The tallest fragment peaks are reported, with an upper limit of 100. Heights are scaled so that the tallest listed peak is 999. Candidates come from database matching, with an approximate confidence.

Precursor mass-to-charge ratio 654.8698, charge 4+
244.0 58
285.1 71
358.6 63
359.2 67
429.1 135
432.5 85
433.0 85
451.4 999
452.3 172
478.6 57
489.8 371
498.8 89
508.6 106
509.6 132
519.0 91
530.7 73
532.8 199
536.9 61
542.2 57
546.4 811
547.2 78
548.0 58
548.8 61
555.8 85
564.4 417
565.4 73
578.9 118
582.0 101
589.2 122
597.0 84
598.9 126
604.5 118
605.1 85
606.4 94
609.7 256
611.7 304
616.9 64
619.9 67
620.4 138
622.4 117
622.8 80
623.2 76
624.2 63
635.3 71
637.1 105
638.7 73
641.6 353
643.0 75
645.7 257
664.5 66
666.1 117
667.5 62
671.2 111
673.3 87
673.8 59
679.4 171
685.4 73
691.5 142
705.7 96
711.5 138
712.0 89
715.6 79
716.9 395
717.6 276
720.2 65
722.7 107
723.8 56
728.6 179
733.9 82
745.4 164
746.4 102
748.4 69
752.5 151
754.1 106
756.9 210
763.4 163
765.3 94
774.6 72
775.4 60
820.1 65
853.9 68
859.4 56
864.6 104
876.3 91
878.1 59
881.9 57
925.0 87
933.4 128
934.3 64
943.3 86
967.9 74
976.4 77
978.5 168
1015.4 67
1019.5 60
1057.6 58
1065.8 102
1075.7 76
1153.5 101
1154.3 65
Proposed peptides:
1. [TMTpro]-VIEAFNIDSNTGWISTLK[TMTpro] (near certain, 99%)
Modifications: a TMTpro tag on the N-terminus and a TMTpro tag on K18 | Chemical formula: C107[13C]14H192N24[15N]4O35 | Error: +1.7 ppm | Cleavages seen: 6 of 17 | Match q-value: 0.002 | Protein match: Protocadherin Fat 3 (Fat3, Q8BNA6) | Species: Mus musculus | Residues whose order the peaks leave open: V1-F5, D8-I14, S15-T16
Explained peaks:
451.4: y1
564.4: y2
752.5: y4
763.4: y11^2
820.1: y12^2
864.6: b5
978.5: b6
489.8: b6^2
546.4: y2-H2O
452.3: y1 M+1
565.4: y2 M+1

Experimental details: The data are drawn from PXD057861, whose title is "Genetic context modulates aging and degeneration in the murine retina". organism=Mus musculus. Recorded for this sample: material: retina; mixed conditions: nine mouse strains at 4, 12 and 18 months, both sexes, plus pooled carrier channel. Peptides were generated by digestion with trypsin. Instrument: Orbitrap Eclipse (fragmentation by CID). Fragment tolerance: 0.5 m/z.